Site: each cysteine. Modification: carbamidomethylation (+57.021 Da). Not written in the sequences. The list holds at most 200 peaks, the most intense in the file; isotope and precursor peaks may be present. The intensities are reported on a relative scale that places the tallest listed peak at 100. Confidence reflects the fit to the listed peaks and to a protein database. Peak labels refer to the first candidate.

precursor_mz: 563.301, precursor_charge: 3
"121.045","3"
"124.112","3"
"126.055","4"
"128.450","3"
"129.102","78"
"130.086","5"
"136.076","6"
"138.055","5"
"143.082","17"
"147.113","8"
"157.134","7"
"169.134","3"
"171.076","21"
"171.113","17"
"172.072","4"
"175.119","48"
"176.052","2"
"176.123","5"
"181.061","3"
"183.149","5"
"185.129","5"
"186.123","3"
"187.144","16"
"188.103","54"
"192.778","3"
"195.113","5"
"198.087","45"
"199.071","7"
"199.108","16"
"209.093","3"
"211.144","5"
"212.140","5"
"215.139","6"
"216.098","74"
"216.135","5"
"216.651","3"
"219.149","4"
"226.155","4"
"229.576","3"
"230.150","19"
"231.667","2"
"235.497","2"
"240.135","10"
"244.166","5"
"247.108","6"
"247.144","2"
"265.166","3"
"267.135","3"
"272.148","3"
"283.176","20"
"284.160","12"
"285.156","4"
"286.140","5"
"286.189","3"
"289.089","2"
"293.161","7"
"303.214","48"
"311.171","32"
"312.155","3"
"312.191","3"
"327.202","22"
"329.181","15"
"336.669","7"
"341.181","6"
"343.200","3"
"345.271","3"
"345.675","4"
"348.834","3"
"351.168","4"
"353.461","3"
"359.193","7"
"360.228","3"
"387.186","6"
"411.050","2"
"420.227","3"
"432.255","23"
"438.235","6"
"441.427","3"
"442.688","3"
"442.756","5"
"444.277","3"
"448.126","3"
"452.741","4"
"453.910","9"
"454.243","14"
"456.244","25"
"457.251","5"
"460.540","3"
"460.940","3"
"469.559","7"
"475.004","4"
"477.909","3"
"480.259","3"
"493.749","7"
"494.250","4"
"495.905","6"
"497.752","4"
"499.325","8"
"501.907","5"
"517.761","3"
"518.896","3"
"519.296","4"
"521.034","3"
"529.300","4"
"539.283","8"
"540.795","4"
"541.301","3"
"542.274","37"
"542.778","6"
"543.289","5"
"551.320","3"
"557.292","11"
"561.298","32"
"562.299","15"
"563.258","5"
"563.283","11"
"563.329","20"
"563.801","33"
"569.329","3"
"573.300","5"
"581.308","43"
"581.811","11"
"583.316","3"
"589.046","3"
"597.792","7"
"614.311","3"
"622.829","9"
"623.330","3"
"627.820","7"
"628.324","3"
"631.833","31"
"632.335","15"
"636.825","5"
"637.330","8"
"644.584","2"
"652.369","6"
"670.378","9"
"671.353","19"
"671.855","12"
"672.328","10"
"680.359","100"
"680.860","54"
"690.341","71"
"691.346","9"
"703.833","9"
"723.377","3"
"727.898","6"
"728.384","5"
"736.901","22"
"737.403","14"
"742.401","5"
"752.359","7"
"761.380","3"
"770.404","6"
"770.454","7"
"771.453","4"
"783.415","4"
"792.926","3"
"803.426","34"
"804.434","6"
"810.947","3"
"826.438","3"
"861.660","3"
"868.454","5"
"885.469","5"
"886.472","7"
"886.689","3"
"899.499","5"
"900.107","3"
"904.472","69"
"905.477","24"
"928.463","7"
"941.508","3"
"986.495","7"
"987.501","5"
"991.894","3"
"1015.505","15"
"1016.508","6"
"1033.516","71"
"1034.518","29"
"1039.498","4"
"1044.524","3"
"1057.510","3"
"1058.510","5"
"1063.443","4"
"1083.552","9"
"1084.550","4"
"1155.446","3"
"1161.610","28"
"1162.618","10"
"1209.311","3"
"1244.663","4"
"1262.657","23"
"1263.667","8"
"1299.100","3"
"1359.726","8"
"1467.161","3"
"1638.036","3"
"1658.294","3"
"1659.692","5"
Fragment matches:
y1 +R	175.119
y2 +K	303.214
y3 +E	432.255
y4 +Q(deam)	561.298
y5 +E	690.341
y5 2+	345.675
y6 +I	803.426
y7 +T	904.472
y7 2+	452.741
y8 +E	1033.516
y9 +K	1161.610
y9 2+	581.308
y10 +T	1262.657
y10 2+	631.833
y11 2+ +P	680.359
y11 3+	453.910
y12 2+ +L	736.901
b2 +NT	216.098
b3 +L	329.181
b8	885.469
y2-NH3	286.189
y4-H2O	543.289
y4-H2O 2+	272.148
y5-H2O	672.328
y5-H2O 2+	336.669
y8-H2O	1015.505
y10-H2O 2+	622.829
y11-H2O 2+	671.353
y12-H2O 2+	727.898
y12-NH3 2+	728.384
b2-H2O	198.087
b2-NH3	199.071
b3-H2O	311.171
b3-NH3	312.155
a2	188.103
precursor-H2O 3+	557.292
int. PT-CO	171.113
int. LP-CO	183.149
int. TL-CO	187.144
int. PT	199.108
int. LP	211.144
int. TK-H2O	212.140
int. TL	215.139
int. TK	230.150
int. TLP	312.191
int. PTK	327.202
int. TKE-H2O	341.181
int. TKE	359.193
int. Q(deam)EK	387.186
int. PTKE	456.244
int. PTKETI	670.378
y1 iso1	176.123
y11 3+ iso1	454.243
int. PTKE iso1	457.251
y4 iso1	562.299
y9 2+ iso1	581.811
y10-H2O 2+ iso1	623.330
y10 2+ iso1	632.335
y11-H2O 2+ iso1	671.855
y11 2+ iso1	680.860
y5 iso1	691.346
y12 2+ iso1	737.403
y6 iso1	804.434
y7 iso1	905.477
y8-H2O iso1	1016.508
y8 iso1	1034.518
y9 iso1	1162.618
y10 iso1	1263.667
What it could be:
1. NTLPTKETIEQ(deam)EKR 99%
Modifications: deamidation on Q11; Protein's organism: Homo sapiens; Measured neutral mass: 1686.881 Da

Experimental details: The material is from Homo sapiens. Conditions of this sample: clinical group: histologically normal; time: fetal; material: ovary; extract: basic reversed-phase peptide fractionation; method: basic reversed-phase fractionation, LTQ Orbitrap Elite; fraction: 12. The digest was prepared with trypsin. Fragmentation mode: HCD.